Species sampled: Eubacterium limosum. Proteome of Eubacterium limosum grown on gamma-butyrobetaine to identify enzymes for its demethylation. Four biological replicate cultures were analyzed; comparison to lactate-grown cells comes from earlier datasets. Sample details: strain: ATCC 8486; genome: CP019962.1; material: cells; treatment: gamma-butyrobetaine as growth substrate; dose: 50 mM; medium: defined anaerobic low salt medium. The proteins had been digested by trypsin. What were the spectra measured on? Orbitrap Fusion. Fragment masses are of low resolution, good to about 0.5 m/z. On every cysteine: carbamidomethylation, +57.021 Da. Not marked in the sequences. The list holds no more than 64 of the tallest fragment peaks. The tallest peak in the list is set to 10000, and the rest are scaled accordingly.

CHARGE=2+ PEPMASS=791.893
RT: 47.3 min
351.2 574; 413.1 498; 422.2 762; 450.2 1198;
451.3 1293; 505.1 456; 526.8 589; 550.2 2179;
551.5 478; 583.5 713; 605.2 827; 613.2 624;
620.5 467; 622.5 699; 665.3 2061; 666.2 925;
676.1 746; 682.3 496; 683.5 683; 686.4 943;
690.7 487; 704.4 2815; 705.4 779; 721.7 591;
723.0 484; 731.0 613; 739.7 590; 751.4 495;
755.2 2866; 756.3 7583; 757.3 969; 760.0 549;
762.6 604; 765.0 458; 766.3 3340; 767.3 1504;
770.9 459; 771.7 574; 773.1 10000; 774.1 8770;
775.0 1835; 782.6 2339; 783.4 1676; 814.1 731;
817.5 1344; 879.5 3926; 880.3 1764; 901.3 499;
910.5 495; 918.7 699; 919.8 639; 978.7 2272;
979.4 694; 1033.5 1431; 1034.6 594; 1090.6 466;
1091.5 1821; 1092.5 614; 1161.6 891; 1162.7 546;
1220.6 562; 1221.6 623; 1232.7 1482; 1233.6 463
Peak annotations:
y3: 351.2
y4: 422.2
y6: 550.2
y7: 665.3
y8: 766.3
y9: 879.5
y10: 978.7
y11: 1091.5
y12: 1220.6
y15^2: 756.3
b6: 605.2
b7: 704.4
b8: 817.5
b10: 1033.5
b11: 1090.6
b12: 1161.6
b13: 1232.7
b7-18: 686.4
y7 iso1: 666.2
b7 iso1: 705.4
y8 iso1: 767.3
y9 iso1: 880.3
b10 iso1: 1034.6
y11 iso1: 1092.5
b12 iso1: 1162.7
b13 iso1: 1233.6
Top hit: AYGAELVLTDGAAGM(ox)K (firm)
PTMs: oxidation on M15; Monoisotopic mass: 1581.7709 Da; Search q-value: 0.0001; Neutral mass: 1581.771 Da; Order not shown by the fragments: Y2-A4, G14-K16